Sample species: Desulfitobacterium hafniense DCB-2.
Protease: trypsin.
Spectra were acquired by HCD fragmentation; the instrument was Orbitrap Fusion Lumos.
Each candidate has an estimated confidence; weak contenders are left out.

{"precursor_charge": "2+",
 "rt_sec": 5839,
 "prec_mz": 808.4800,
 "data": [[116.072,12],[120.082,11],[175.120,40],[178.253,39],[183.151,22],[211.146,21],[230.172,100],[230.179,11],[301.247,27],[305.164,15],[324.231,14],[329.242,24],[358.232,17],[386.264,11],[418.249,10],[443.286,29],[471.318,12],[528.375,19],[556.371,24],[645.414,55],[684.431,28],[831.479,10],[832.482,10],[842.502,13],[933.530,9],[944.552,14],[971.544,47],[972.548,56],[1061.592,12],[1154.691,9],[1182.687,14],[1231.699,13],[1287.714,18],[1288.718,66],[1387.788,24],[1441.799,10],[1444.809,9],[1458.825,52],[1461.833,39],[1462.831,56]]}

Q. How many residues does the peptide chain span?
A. Its length is 13 residues.

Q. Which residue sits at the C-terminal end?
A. Arginine, R.

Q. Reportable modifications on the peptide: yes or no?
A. Yes, specifically a TMT 6/10/11-plex tag on the N-terminus.

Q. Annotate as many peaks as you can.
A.
y1 +R: 175.120
y5: 645.414
y7 +GE: 831.479
y12: 1287.714
b1 +[+229.1629]-V: 329.242
b2 +G: 386.264
b3 +G: 443.286
b4 +I: 556.371
b5 +Q: 684.431
b7 +TG: 842.502
b8 +E: 971.544
y2-NH3: 305.164
y3-NH3: 418.249
a1: 301.247
a4: 528.375
internal PIL: 324.231
immonium F: 120.082
tag ion: 230.172
y7 13C: 832.482
b8 13C: 972.548

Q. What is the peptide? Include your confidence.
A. [+229.1629]-VGGIQTGEPILFR (prob. 0.99)

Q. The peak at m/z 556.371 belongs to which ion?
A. The peak at m/z 556.371 is assigned to b4, which represents the first 4 residues (VGGI), charge 1+.

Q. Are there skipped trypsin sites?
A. Missed cleavages: none.

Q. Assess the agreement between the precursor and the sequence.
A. The calculated m/z is 808.4721, so the error is +9.8 ppm.